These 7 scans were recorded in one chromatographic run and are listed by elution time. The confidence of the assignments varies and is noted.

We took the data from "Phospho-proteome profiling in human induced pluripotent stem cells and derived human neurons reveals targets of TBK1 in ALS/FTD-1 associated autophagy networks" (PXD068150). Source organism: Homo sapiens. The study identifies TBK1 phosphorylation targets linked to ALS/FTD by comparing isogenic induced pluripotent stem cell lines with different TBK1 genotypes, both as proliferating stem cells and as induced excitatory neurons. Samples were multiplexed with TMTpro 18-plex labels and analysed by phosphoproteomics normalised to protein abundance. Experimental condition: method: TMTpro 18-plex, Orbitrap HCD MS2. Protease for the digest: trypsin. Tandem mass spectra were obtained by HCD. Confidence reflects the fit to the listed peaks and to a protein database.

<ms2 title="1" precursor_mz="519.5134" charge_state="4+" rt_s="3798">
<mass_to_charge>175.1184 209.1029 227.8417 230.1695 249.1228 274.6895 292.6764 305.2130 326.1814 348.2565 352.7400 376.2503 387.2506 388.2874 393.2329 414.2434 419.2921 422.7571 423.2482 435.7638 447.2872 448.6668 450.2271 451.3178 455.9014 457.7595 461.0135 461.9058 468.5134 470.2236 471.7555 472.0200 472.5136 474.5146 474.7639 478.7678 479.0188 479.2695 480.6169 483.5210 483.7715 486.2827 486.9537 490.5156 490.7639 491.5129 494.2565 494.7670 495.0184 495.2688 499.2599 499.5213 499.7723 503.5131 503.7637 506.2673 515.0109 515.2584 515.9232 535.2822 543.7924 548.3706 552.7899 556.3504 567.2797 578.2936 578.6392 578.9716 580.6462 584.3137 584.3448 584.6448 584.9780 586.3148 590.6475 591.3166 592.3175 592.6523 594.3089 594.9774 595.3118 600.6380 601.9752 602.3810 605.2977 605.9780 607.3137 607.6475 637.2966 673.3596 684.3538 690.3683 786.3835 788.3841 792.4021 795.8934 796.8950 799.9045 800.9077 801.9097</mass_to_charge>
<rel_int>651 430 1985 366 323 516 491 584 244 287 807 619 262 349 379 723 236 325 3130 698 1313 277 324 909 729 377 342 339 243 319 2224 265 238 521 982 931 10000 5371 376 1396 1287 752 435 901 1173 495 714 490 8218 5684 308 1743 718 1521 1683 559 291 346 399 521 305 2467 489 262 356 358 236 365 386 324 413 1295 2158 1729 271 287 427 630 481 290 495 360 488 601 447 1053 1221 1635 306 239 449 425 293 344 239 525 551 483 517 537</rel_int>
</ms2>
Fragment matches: 451.32 y(1), 548.37 y(2), 274.69 y(2)^2, 352.74 y(3)^2, 483.77 y(5)^2, 376.25 b(1), 447.29 b(2), 584.34 b(3), 292.68 b(3)^2, 414.24 b(5)^2, 471.76 b(6)^2, 474.76 y(5)-H2O^2, 506.27 b(7)-H3PO4^2, 637.30 b(9)-H3PO4^2, 348.26 a(1), 419.29 a(2), 556.35 a(3), 495.02 precursor-H3PO4^4, 503.51 precursor-CH4SO^4, 515.01 precursor-H2O^4, 515.26 precursor-NH3^4, 305.21 whole tag, 495.27 precursor-H3PO4^4 isotope, 503.76 precursor-CH4SO^4 isotope
Likeliest peptide: (tmtpro)-AAHSRN(deam)S(ph)M(ox)DRPK(tmtpro), probability 60%

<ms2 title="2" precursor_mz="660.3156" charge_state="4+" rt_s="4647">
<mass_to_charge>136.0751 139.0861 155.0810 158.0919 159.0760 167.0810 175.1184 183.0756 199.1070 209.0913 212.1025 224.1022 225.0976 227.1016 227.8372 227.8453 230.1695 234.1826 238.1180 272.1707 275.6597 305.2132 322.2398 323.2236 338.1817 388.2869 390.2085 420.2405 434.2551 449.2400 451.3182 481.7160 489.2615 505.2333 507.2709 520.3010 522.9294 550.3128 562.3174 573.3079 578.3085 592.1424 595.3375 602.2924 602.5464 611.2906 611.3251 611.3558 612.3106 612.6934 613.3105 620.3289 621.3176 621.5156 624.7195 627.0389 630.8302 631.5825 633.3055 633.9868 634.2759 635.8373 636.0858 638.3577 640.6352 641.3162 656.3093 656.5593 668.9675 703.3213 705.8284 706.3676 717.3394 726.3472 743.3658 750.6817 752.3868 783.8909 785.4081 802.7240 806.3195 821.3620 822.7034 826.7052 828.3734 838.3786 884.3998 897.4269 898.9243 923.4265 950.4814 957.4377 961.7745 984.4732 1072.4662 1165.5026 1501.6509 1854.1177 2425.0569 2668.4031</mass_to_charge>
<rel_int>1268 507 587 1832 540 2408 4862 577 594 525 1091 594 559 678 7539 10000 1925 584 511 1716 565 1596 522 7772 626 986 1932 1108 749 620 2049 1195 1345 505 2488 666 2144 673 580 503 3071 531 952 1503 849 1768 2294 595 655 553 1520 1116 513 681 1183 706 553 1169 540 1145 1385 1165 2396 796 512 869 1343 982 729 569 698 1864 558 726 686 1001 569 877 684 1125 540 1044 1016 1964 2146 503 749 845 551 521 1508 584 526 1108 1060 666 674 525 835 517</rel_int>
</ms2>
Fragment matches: 175.12 y(1), 390.21 y(3), 505.23 y(4), 634.28 y(5), 806.32 y(7), 481.72 y(8)^2, 783.89 y(11)^2, 522.93 y(11)^3, 520.30 b(2), 957.44 b(5), 1072.47 b(6), 158.09 y(1)-NH3, 136.08 Imm-Y, 305.21 whole tag
Likeliest peptide: (tmtpro)-TNC(cam)YNN(deam)GK(tmtpro)DRGDEDQSR, probability 90%

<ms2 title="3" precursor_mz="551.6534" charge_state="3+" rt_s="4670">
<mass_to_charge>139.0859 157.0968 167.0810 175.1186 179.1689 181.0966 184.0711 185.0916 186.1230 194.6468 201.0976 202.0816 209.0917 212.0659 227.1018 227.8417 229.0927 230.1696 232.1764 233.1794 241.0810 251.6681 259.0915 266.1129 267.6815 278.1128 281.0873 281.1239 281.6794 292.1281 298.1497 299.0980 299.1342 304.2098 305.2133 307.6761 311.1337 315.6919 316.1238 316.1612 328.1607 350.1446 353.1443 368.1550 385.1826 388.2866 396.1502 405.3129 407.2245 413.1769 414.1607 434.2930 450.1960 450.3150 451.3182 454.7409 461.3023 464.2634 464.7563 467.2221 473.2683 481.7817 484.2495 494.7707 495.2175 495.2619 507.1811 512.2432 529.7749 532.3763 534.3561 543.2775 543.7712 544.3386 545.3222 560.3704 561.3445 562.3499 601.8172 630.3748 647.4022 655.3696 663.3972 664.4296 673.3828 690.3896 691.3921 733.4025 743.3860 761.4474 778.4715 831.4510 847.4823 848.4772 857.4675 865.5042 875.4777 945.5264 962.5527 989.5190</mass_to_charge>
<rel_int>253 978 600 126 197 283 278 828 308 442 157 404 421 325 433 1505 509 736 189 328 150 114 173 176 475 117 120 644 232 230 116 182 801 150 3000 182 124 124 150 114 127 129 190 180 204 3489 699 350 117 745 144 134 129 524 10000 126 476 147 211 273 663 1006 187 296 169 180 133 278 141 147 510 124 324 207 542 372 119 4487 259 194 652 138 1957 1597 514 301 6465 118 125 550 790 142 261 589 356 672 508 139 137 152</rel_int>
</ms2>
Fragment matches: 451.32 y(1), 664.43 y(3), 778.47 y(4), 865.50 y(5), 962.55 y(6), 481.78 y(6)^2, 562.35 b(2), 281.68 b(2)^2, 691.39 b(3), 875.48 b(5), 989.52 b(6), 495.26 b(6)^2, 601.82 b(8)^2, 434.29 y(1)-NH3, 532.38 y(2)-H2O, 647.40 y(3)-NH3, 761.45 y(4)-NH3, 848.48 y(5)-NH3, 945.53 y(6)-NH3, 473.27 y(6)-NH3^2, 544.34 b(2)-H2O, 545.32 b(2)-NH3, 673.38 b(3)-H2O, 857.47 b(5)-H2O, 543.28 b(7)-H2O^2, 543.77 b(7)-NH3^2, 405.31 a(1), 534.36 a(2), 663.40 a(3), 847.48 a(5), 157.10 internal PS-CO, 167.08 internal PS-H2O, 184.07 internal SN-H2O, 185.09 internal PS, 201.10 internal NN-CO, 202.08 internal SN, 209.09 internal EP-H2O, 227.10 internal EP, 229.09 internal NN, 241.08 internal EE-H2O, 259.09 internal EE, 281.12 internal PSN-H2O, 299.13 internal PSN, 316.12 internal SNN, 328.16 internal NNV, 413.18 internal PSNN, 512.24 internal PSNNV, 305.21 whole tag
Likeliest peptide: (tmtpro)-KEEPSNNVK(tmtpro), probability 60% / K(tmtpro)EEPSNNVK(tmtpro), probability 30%
Positional isomers that this scan does not fully resolve.

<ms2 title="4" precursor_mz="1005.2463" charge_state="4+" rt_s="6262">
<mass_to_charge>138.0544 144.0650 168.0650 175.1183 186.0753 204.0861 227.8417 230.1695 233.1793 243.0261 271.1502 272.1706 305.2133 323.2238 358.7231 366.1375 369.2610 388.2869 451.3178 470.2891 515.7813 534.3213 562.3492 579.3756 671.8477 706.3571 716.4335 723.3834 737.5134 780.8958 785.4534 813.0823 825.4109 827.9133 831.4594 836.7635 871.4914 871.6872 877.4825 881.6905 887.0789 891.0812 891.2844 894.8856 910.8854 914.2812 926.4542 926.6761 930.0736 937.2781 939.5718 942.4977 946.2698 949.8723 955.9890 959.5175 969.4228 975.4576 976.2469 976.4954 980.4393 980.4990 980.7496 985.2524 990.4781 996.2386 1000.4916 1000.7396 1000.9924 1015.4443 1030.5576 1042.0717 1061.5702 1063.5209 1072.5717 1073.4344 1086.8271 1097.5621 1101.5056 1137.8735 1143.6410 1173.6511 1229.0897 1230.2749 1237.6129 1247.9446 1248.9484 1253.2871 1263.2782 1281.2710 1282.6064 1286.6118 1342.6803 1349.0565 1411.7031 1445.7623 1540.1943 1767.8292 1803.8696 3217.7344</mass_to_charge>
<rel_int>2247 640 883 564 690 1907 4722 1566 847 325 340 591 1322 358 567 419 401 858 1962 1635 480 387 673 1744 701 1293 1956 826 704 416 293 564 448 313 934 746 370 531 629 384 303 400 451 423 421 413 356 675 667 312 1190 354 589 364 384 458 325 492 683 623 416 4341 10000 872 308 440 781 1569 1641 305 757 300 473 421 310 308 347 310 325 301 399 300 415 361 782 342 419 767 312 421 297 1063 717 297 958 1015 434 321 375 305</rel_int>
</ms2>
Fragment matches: 451.32 y(1), 579.38 y(2), 716.43 y(3), 358.72 y(3)^2, 831.46 y(4), 959.52 y(5), 1030.56 y(6), 515.78 y(6)^2, 1143.64 y(7), 1445.76 y(10), 723.38 y(10)^2, 780.90 y(11)^2, 1061.57 y(13)^2, 737.51 b(1), 369.26 b(1)^2, 939.57 b(3), 470.29 b(3)^2, 534.32 b(5)^2, 1342.68 b(7), 671.85 b(7)^2, 1229.09 b(14)^2, 1286.61 b(15)^2, 887.08 b(16)^3, 562.35 y(2)-NH3, 942.50 y(5)-NH3, 1411.70 b(8)-H2O, 706.36 b(8)-H2O^2, 1237.61 b(15)-H3PO4^2, 980.50 precursor-H3PO4^4, 1000.49 precursor-H2O^4, 1000.74 precursor-NH3^4, 305.21 whole tag, 980.75 precursor-H3PO4^4 isotope, 1000.99 precursor-NH3^4 isotope
Likeliest peptide: (tmtpro)-K(tmtpro)SDGAC(cam)DSPS(ph)SDK(tmtpro)EN(deam)SSQIAQDHQK(tmtpro) with an M+1 precursor, probability 85% / (tmtpro)-K(tmtpro)SDGAC(cam)DS(ph)PSSDK(tmtpro)ENSSQIAQDHQK(tmtpro) with an M+2 precursor, probability 5%

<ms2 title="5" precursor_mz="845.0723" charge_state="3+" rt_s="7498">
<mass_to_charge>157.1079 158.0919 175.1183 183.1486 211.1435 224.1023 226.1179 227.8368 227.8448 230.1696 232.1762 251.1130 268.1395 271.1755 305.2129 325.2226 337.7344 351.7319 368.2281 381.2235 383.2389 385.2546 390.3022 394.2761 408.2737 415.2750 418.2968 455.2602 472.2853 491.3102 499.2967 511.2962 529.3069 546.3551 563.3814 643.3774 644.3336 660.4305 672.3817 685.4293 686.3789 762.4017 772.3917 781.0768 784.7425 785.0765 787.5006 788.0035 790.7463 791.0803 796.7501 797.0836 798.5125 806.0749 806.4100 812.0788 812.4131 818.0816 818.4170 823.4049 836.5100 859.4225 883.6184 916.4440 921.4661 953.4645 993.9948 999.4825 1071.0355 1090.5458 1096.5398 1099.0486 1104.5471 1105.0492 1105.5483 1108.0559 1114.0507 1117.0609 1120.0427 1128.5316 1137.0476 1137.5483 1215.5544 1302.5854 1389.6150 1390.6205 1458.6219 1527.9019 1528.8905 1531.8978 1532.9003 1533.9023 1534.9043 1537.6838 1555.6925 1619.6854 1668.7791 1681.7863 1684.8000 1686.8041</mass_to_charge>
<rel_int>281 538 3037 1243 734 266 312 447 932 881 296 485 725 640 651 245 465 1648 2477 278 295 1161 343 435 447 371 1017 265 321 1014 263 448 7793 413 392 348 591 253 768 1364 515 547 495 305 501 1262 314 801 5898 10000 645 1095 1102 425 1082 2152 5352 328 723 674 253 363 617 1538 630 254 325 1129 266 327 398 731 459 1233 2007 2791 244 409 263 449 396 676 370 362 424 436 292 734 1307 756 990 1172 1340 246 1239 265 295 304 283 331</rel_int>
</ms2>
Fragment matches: 175.12 y(1), 385.25 y(3), 472.29 y(4), 529.31 y(5), 644.33 y(6), 772.39 y(7), 859.42 y(8), 916.44 y(9), 418.30 b(1), 546.36 b(2), 351.73 b(3)^2, 408.27 b(4)^2, 157.11 y(1)-H2O, 158.09 y(1)-NH3, 271.18 y(2)-NH3, 368.23 y(3)-NH3, 455.26 y(4)-NH3, 511.30 y(5)-H2O, 999.48 y(10)-CH4SO, 1215.55 y(12)-CH4SO, 1302.59 y(13)-CH4SO, 1389.62 y(14)-CH4SO, 1619.69 y(16)-H3PO4, 685.43 b(3)-NH3, 798.51 b(4)-NH3, 491.31 b(6)-H3PO4^2, 686.38 b(10)-H3PO4^2, 953.46 b(15)-H3PO4^2, 390.30 a(1), 812.08 precursor-H3PO4^3, 823.40 precursor-CH4SO^3, 305.21 whole tag, 812.41 precursor-H3PO4^3 isotope, 1390.62 y(14)-CH4SO isotope
Likeliest peptide: (tmtpro)-LQRLPS(ph)SSSEM(ox)GSQDGSPLR with an M+1 precursor, probability 80% / (tmtpro)-LQRLPSSSS(ph)EM(ox)GSQDGSPLR with an M+1 precursor, probability 5% / (tmtpro)-LQRLPSSS(ph)SEM(ox)GSQDGSPLR with an M+1 precursor, probability 5% / (tmtpro)-LQRLPSS(ph)SSEM(ox)GSQDGSPLR with an M+1 precursor, probability 5%
Positional isomers that this scan does not fully resolve.

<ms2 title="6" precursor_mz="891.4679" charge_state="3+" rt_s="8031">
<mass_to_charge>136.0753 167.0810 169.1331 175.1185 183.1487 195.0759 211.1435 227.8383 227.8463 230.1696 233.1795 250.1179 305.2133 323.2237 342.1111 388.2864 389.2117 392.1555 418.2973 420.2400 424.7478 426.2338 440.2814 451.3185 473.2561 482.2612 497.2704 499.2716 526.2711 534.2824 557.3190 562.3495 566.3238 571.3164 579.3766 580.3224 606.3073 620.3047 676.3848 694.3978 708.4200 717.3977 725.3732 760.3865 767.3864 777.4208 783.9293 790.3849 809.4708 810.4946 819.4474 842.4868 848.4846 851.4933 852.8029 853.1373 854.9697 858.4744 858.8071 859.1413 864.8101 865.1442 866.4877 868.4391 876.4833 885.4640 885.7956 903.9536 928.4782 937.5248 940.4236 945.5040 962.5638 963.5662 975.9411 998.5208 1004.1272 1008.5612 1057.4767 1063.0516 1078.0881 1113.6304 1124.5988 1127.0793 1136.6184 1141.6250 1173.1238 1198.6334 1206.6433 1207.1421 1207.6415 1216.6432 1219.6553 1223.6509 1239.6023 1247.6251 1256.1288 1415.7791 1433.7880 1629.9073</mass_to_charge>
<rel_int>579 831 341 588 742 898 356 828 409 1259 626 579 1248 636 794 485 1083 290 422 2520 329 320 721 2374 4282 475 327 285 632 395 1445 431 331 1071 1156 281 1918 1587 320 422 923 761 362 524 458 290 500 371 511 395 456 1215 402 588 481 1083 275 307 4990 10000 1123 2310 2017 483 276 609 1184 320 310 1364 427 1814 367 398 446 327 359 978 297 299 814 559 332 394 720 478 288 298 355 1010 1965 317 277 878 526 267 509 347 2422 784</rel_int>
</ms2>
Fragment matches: 451.32 y(1), 579.38 y(2), 708.42 y(3), 809.47 y(4), 866.49 y(5), 937.52 y(6), 1008.56 y(7), 1136.62 y(9), 1223.65 y(10), 1433.79 y(12), 717.40 y(12)^2, 1629.91 y(14), 1127.08 y(19)^2, 420.24 b(1), 534.28 b(2), 1239.60 b(8), 620.30 b(8)^2, 725.37 b(10)^2, 868.44 b(14)^2, 903.95 b(15)^2, 562.35 y(2)-NH3, 848.48 y(5)-H2O, 1415.78 y(12)-H2O, 1078.09 y(19)-H3PO4^2, 858.47 b(5)-H3PO4, 945.50 b(6)-H3PO4, 473.26 b(6)-H3PO4^2, 1141.63 b(8)-H3PO4, 571.32 b(8)-H3PO4^2, 676.38 b(10)-H3PO4^2, 783.93 b(13)-H3PO4^2, 819.45 b(14)-H3PO4^2, 854.97 b(15)-H3PO4^2, 998.52 b(18)-H3PO4^2, 858.81 precursor-H3PO4^3, 885.46 precursor-H2O^3, 885.80 precursor-NH3^3, 183.15 internal PL-CO, 211.14 internal PL, 426.23 internal PLSGA, 497.27 internal PLSGAA, 305.21 whole tag, 859.14 precursor-H3PO4^3 isotope
Likeliest peptide: (tmtpro)-N(deam)NS(ph)RVSPVPLSGAAAGTEQK(tmtpro), probability 90%

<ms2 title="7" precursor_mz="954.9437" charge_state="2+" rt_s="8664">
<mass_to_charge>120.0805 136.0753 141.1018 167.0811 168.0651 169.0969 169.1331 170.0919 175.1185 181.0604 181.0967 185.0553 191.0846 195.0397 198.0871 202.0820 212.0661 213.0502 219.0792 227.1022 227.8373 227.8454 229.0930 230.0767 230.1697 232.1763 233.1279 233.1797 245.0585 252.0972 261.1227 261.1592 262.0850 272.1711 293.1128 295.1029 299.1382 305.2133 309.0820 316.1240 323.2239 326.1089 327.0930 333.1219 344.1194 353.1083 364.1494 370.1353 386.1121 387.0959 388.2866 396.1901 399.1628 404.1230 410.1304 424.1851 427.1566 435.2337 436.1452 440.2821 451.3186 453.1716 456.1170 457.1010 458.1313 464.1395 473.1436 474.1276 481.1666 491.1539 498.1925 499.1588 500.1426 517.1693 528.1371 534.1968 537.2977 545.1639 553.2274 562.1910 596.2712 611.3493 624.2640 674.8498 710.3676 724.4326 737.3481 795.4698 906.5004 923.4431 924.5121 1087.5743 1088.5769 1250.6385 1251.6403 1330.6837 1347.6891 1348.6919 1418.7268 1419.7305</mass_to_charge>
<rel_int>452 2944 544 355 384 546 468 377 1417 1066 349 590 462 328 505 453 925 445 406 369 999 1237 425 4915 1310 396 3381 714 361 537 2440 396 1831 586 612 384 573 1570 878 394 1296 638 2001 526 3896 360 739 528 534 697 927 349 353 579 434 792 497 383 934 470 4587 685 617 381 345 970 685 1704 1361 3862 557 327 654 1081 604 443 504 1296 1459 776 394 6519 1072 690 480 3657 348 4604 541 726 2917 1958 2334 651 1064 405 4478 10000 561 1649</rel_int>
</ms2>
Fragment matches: 451.32 y(1), 611.35 y(2), 724.43 y(3), 795.47 y(4), 924.51 y(5), 1087.57 y(6), 1250.64 y(7), 1347.69 y(8), 1418.73 y(9), 230.08 b(2), 344.12 b(3), 491.15 b(4), 562.19 b(5), 906.50 y(5)-H2O, 212.07 b(2)-H2O, 213.05 b(2)-NH3, 326.11 b(3)-H2O, 327.09 b(3)-NH3, 427.16 b(4)-CH4SO, 473.14 b(4)-H2O, 474.13 b(4)-NH3, 498.19 b(5)-CH4SO, 545.16 b(5)-NH3, 202.08 a(2), 316.12 a(3), 534.20 a(5), 141.10 internal AP-CO, 169.10 internal AP, 191.08 internal M(ox)A-CO, 219.08 internal M(ox)A, 229.09 internal NN, 233.13 internal PY-CO, 261.12 internal PY, 262.09 internal NM(ox), 293.11 internal YE, 333.12 internal NM(ox)A, 364.15 internal YEA, 424.19 internal PYY, 553.23 internal PYYE, 624.26 internal PYYEA, 737.35 internal PYYEAL, 136.08 Imm-Y, 305.21 whole tag, 1088.58 y(6) isotope
Likeliest peptide: DNNM(ox)APYYEALC(cam)K(tmtpro), probability 99%